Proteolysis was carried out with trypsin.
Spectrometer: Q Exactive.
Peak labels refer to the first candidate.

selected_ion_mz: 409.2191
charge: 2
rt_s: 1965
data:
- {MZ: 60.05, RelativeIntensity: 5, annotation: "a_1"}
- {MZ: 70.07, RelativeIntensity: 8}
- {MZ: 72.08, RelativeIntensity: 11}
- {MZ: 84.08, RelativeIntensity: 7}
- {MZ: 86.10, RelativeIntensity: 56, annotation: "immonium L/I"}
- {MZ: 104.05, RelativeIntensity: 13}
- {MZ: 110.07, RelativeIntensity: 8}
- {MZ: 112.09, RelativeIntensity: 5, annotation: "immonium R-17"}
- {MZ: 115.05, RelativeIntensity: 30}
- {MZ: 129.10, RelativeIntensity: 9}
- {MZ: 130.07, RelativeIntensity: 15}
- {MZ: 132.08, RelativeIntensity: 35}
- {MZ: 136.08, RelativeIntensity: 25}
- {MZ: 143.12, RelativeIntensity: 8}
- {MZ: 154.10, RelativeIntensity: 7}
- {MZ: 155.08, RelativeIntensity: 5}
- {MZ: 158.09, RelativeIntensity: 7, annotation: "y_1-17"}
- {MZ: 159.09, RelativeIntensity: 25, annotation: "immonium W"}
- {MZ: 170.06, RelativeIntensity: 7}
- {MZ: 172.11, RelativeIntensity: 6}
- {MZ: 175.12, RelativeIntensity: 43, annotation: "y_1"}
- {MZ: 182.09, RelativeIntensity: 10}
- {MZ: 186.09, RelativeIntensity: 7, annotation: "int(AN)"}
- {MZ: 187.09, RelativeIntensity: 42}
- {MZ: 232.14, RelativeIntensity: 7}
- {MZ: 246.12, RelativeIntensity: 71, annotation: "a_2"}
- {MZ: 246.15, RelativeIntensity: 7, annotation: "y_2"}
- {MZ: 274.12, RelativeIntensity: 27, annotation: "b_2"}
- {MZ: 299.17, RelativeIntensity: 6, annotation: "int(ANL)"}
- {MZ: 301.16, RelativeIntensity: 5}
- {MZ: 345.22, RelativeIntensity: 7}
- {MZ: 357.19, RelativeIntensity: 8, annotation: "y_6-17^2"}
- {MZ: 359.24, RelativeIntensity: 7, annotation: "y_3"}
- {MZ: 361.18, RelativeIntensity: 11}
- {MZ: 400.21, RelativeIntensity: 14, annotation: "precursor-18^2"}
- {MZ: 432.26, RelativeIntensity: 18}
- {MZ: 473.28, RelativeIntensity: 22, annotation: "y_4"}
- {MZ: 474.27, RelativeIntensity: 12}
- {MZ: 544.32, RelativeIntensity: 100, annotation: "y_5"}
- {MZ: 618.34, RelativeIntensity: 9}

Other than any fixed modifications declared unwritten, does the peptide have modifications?
None.

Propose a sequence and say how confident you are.
SWANLAR - 98%

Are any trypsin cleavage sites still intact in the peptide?
None present.